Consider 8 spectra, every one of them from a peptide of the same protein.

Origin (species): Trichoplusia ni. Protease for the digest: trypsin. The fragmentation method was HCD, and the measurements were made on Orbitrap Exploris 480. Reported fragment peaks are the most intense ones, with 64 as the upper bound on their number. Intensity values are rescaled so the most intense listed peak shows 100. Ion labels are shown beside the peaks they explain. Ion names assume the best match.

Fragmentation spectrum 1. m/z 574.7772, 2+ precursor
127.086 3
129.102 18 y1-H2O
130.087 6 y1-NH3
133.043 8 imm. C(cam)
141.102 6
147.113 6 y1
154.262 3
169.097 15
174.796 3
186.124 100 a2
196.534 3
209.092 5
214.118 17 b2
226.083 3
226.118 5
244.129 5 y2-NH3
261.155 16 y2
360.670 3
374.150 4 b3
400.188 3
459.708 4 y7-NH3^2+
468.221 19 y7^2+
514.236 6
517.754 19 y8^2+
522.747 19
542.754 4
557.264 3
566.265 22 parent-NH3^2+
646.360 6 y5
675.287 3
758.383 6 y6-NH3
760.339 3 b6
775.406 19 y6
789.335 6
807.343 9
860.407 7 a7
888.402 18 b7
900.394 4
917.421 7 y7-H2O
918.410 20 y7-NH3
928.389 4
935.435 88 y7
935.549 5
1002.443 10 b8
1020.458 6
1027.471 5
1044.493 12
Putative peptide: NVC(cam)ERTQNK (prob. 99%)

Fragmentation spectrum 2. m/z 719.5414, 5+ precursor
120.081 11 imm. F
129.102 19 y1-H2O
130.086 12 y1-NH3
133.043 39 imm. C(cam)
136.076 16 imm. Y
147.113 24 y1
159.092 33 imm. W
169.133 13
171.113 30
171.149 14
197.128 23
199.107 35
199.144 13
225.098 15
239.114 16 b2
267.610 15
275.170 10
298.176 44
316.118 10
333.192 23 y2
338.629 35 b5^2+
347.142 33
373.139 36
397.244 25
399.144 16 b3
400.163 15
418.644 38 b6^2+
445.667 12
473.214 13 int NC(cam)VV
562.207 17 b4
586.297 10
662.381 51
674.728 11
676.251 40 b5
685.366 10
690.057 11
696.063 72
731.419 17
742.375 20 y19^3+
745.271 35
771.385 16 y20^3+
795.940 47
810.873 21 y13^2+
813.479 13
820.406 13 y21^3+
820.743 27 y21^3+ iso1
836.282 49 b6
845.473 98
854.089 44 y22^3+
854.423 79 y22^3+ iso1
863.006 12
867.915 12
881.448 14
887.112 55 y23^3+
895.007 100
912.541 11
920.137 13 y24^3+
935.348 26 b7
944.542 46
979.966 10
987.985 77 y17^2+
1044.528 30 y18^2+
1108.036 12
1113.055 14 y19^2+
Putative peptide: HTC(cam)YNC(cam)VVTFSHIGALLSHMRSNSC(cam)TNLWK (prob. 99%)

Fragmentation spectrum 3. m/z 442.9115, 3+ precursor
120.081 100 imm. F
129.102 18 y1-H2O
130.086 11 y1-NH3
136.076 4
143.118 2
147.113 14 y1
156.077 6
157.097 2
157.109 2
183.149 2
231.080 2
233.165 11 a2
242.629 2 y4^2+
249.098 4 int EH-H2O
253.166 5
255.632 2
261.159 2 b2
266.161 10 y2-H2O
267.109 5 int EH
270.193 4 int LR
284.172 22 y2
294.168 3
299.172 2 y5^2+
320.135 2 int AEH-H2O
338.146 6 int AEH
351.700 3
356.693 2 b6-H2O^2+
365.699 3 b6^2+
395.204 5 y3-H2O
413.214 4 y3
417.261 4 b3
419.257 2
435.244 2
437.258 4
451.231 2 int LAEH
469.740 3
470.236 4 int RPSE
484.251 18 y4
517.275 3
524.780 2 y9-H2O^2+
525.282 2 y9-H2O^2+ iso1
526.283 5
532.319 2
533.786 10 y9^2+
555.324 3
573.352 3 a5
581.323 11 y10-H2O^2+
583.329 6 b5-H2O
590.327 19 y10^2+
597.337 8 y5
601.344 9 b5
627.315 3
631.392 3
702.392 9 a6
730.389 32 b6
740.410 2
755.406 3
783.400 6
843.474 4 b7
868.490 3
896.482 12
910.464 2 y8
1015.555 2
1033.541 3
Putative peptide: FLRPSELAEHK (prob. 99%)

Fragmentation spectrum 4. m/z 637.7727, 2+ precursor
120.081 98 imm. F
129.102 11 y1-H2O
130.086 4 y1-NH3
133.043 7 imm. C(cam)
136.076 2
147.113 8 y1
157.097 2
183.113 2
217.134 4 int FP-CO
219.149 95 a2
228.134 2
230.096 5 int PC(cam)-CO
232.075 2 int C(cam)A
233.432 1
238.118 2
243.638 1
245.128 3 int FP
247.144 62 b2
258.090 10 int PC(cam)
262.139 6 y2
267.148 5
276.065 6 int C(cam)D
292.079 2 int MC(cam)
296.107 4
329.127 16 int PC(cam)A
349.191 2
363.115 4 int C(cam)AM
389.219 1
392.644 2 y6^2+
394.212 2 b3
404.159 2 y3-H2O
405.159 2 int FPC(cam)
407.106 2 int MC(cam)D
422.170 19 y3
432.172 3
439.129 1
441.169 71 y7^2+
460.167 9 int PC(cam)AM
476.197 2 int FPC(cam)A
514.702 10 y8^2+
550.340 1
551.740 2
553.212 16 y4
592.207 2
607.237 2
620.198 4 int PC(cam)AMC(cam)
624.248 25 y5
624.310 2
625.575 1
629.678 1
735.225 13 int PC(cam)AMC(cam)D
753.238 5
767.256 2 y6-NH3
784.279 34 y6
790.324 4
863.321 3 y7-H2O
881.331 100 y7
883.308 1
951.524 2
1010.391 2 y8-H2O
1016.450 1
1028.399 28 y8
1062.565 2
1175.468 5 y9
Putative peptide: VFFPC(cam)AMC(cam)DK (prob. 99%)

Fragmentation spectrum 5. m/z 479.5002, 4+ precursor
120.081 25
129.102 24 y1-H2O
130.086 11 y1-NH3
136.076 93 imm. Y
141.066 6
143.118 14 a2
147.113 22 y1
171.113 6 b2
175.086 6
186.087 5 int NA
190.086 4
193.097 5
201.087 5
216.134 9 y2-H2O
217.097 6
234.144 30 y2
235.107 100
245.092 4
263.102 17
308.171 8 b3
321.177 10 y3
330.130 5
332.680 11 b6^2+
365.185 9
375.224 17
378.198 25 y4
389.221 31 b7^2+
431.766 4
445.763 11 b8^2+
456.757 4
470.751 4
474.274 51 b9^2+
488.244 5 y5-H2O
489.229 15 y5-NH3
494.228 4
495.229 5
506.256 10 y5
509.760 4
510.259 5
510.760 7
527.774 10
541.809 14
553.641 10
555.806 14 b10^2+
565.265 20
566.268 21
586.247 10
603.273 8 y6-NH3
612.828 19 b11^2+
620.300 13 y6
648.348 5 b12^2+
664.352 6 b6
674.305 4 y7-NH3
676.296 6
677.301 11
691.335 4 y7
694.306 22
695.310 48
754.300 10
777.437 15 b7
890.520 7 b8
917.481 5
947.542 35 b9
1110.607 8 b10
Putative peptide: AVHARELLGYNANQGSSK (prob. 99%)

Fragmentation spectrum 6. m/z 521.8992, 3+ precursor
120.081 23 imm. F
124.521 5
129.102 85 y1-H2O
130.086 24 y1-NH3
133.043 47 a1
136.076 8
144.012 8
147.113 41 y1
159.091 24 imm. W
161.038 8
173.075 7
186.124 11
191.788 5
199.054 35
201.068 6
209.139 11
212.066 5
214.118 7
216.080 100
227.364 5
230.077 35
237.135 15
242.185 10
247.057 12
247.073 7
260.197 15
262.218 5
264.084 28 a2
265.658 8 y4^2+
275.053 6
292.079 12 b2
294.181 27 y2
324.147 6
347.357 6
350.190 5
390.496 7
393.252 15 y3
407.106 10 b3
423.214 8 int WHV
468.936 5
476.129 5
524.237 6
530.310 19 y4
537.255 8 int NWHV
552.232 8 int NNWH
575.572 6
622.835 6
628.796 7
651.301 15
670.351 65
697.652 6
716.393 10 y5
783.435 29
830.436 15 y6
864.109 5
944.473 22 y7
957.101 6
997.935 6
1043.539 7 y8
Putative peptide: C(cam)MDNVNNWHVFK (prob. 99%)

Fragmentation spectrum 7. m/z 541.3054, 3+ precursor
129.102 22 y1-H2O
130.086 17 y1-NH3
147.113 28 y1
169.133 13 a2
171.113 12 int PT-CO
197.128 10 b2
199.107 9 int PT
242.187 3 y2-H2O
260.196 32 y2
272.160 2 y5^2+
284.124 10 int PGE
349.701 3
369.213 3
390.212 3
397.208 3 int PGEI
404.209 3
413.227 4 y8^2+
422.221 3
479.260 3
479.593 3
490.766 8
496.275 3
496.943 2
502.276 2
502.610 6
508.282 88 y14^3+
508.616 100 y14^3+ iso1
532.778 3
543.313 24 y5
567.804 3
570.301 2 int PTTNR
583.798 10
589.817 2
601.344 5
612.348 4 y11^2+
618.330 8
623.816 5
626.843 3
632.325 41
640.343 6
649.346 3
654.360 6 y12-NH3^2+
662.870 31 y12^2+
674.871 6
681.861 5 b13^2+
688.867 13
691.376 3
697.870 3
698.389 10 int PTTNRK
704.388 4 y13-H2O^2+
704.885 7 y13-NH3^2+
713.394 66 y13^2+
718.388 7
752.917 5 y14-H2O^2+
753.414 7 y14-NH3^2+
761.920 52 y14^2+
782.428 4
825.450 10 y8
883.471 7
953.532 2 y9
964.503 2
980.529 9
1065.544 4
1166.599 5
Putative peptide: VPTTNRKPGQPGEIK (prob. 99%)

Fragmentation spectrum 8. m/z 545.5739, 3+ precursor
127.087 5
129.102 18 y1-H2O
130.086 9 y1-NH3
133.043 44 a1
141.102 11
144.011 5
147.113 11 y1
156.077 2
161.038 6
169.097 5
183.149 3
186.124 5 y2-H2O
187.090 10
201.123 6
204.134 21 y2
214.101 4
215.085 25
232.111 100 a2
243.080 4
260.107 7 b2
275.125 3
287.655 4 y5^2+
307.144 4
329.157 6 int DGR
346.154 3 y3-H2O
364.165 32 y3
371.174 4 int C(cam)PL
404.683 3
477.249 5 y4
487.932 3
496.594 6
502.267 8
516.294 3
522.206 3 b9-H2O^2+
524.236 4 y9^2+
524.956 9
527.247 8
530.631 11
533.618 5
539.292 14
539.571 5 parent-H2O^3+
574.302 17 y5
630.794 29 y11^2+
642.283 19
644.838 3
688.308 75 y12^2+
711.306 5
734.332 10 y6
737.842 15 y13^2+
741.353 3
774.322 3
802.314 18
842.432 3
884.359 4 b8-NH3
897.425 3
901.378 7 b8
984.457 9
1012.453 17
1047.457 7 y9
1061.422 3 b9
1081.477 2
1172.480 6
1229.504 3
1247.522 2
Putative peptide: C(cam)VDGRPTDC(cam)PLC(cam)GK (prob. 99%)

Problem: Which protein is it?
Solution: Zinc finger protein Xfin-like (LOC113504581, A0A7E5WRG6).